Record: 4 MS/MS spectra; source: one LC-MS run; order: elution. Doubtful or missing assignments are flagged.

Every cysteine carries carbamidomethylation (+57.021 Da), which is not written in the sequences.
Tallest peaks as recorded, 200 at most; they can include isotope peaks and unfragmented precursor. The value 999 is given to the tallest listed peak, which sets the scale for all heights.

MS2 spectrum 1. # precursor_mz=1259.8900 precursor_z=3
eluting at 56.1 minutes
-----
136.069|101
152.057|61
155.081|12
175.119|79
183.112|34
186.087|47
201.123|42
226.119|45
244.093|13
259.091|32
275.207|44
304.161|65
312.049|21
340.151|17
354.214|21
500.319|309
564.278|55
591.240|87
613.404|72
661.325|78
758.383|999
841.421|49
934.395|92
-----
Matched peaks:
175.119	y1
304.161	y2
564.278	y4
661.325	y5
758.383	y6
186.087	b2
934.395	b10
841.421	y7-98
155.081	PG internal
183.112	LS-18 internal
201.123	LS internal
226.119	QP internal
591.240	PGSAYD internal
Proposed sequence: GQPGSAYDGTGQPSAAYLSMSQGAVANANST[Phospho]PPPYER
Reliability: tentative
Other possibilities: GQPGSAYDGTGQPSAAYLSMSQGAVANANS[Phospho]TPPPYER - speculative
These differ only in where the modification sits.

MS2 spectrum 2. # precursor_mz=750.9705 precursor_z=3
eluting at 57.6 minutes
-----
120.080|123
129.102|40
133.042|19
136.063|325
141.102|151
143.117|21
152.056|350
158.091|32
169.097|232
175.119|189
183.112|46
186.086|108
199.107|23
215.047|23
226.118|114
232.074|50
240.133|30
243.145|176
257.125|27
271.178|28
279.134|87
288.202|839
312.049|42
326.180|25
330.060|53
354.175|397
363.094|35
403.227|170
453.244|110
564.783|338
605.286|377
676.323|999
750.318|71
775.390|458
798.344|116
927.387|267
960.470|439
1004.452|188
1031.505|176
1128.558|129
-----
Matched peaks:
175.119	y1
288.202	y2
403.227	y3
605.286	y5
676.323	y6
775.390	y7
960.470	y9
1031.505	y10
1128.558	y11
564.783	y11^2
232.074	b2
158.091	y1-17
271.178	y2-17
141.102	PA-28 internal
169.097	PA internal
186.086	GQ internal
226.118	PAG internal
257.125	AGQ internal
354.175	PAGQ internal
453.244	PAGQV internal
133.042	Imm-C(cam)
Proposed sequence: ACS[Phospho]DSLES[Phospho]IPAGQVASDDLR
Reliability: tentative
Other possibilities: ACSDS[Phospho]LES[Phospho]IPAGQVASDDLR - tentative; ACS[Phospho]DS[Phospho]LESIPAGQVASDDLR - speculative
These differ only in where the modification sits.
Organism: Mus musculus

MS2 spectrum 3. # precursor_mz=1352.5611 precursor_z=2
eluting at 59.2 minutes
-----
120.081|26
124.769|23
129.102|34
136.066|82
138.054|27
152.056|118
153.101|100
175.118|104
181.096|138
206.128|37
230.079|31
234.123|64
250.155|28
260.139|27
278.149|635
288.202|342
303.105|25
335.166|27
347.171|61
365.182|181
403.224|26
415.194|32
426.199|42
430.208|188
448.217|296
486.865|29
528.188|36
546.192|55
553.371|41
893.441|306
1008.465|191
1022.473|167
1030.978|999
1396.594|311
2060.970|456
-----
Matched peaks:
175.118	y1
288.202	y2
403.224	y3
893.441	y7
1008.465	y8
1396.594	y12
2060.970	y19
1030.978	y19^2
1022.473	y19-17^2
181.096	b2-98
278.149	b3-98
365.182	b4-98
546.192	b5-98
120.081	Imm-F
Proposed sequence: T[Phospho]PPST[Phospho]PPATANLSADDDFQNTDLR
Reliability: fair
Other possibilities: T[Phospho]PPS[Phospho]TPPATANLSADDDFQNTDLR - speculative
These differ only in where the modification sits.
Organism: Mus musculus

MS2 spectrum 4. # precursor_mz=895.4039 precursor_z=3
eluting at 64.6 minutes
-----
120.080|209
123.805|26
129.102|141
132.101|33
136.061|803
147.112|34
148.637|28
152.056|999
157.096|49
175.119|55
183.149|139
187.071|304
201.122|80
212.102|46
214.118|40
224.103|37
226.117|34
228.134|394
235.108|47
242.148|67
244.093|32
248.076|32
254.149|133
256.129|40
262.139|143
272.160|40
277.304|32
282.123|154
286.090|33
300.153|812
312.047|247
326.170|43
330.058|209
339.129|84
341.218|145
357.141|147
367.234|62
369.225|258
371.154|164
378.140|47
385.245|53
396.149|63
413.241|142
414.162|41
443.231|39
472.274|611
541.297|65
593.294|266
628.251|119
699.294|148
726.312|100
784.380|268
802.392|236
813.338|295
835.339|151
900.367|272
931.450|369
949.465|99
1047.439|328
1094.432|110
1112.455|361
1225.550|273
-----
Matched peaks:
147.112	y1
262.139	y2
472.274	y4
726.312	y6
813.338	y7
900.367	y8
1047.439	y9
187.071	b2
300.153	b3
413.241	b4
1225.550	b13
129.102	y1-18
541.297	y5-98
802.392	y8-98
949.465	y9-98
272.160	a3
385.245	a4
212.102	GGP internal
256.129	PAS internal
326.170	PLD internal
357.141	GPSD internal
371.154	PASD internal
378.140	S[Phospho]PL internal
628.251	PASDQE internal
120.080	Imm-F
Proposed sequence: EGLLPASDQEAGGPSDIFSSSS[Phospho]PLDK
Reliability: good
Mods: phosphorylation on S22 | Bond coverage: 11 of 25 | Organism: Mus musculus | Order not shown by the fragments: E1-G2, P5-G13, P14-I17, S21-S22, P23-L24

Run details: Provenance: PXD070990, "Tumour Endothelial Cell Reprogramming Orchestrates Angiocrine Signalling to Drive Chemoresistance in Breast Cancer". The sample analysed here came from Mus musculus. Experimental condition: strain: MMTV-PyMT tumour-derived cancer cells; material: cultured tumour epithelial cells; time: 2 days; extract: phosphopeptides (TiO2 enrichment). The proteins underwent trypsin digestion. Instrument of acquisition: Q Exactive.